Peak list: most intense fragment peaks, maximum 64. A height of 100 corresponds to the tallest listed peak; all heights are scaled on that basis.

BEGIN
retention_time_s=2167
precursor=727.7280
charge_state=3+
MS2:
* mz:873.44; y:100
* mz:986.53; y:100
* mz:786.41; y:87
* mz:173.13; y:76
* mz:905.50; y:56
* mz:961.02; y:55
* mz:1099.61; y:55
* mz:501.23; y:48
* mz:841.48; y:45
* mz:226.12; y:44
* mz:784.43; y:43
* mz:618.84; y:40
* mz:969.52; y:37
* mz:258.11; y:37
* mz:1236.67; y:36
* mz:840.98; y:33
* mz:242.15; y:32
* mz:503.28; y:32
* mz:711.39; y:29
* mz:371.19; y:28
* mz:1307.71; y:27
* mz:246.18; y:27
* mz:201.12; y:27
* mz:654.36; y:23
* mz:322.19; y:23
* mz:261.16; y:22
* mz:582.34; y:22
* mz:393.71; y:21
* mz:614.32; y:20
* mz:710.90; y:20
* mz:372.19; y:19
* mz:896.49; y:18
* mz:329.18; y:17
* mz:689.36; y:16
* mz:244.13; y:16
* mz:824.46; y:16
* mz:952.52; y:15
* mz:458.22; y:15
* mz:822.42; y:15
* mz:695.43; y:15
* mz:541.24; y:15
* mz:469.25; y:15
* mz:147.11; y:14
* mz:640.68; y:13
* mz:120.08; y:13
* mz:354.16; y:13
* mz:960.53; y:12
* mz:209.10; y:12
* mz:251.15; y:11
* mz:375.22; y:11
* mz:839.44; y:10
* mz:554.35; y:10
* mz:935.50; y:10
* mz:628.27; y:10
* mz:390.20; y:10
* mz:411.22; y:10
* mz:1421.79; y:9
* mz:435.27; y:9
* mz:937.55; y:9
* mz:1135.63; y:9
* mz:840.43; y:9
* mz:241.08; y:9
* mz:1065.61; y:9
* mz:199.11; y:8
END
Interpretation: [+43.0058]-SLQELFLAHILSPWGAEVK
P(correct): 99%
Modifications: carbamylation on the N-terminus | Molecular formula: C102H157N25O28 | Error: -0.4 ppm | Intensity explained: 83% | Protein's organism: Homo sapiens | Observed mass: 2180.162 Da | Residues whose order the peaks leave open: S1-L2, G15-A16
Fragment annotation: 873.44 = y8, 986.53 = y9, 786.41 = y7, 173.13 = internal LS-CO, 905.50 = y16 2+, 961.02 = y17-NH3 2+, 1099.61 = y10, 501.23 = b4, 841.48 = y15 2+ isotope, 226.12 = b2-H2O, 784.43 = y14 2+, 618.84 = y11 2+, 969.52 = y17 2+, 258.11 = internal QE, 1236.67 = y11, 840.98 = y15 2+, 242.15 = internal LQ, 503.28 = y5, 371.19 = internal LQE, 1307.71 = y12, 246.18 = y2, 201.12 = internal LS, 654.36 = y12 2+, 322.19 = internal LAH, 261.16 = internal LF, 393.71 = y7 2+, 614.32 = b5, 710.90 = y13 2+, 372.19 = b3, 896.49 = y16-H2O 2+, 689.36 = y6, 244.13 = b2, 541.24 = internal PWGAE, 469.25 = internal FLAH, 147.11 = y1, 120.08 = immonium F, 960.53 = y17-H2O 2+, 209.10 = internal AH, 251.15 = internal HI, 375.22 = y3, 390.20 = internal ELF, 435.27 = internal LAHI

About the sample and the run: Taxon: Homo sapiens. The peptides result from digestion with trypsin. These are HCD spectra.